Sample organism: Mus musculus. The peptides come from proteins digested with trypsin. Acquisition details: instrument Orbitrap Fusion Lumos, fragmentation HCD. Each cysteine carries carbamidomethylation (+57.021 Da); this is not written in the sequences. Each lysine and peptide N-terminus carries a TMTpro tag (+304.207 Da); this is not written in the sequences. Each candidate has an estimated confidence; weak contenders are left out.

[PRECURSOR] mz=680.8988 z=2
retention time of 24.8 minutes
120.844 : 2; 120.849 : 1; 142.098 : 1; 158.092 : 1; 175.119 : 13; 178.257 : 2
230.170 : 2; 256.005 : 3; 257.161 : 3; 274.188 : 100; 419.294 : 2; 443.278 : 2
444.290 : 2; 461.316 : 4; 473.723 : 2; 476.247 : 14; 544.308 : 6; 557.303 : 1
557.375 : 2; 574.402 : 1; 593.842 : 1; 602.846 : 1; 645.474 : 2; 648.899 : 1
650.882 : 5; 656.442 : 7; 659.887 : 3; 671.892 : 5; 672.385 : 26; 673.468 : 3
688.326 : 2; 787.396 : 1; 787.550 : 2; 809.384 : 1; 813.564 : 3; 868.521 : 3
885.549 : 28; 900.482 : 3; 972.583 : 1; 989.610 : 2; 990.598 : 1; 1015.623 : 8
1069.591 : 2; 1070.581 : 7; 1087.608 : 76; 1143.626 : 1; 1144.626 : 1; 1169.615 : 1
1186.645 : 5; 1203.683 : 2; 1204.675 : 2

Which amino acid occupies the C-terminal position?
R, arginine.

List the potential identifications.
RLVPDSDVR (prob. 99%)

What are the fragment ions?
175.12 (y1), 274.19 (y2), 476.25 (y4), 688.33 (y6), 787.40 (y7), 900.48 (y8), 461.32 (b1), 574.40 (b2), 673.47 (b3), 885.55 (b5), 443.28 (b5²⁺), 972.58 (b6), 1087.61 (b7), 544.31 (b7²⁺), 593.84 (b8²⁺), 158.09 (y1-NH3), 257.16 (y2-NH3), 557.38 (b2-NH3), 656.44 (b3-NH3), 868.52 (b5-NH3), 1069.59 (b7-H2O), 1070.58 (b7-NH3), 645.47 (a3), 671.89 (precursor-H2O²⁺), 672.39 (precursor-NH3²⁺)

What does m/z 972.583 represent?
The peak at m/z 972.583 is the ion b6, which here means the first 6 residues (RLVPDS), charge 1+.

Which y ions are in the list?
y1, y2, y4, y6, y7 and y8.

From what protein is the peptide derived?
Hexokinase-1 (Hk1, P17710), residues 489 to 497.

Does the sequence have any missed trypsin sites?
1, located after R1.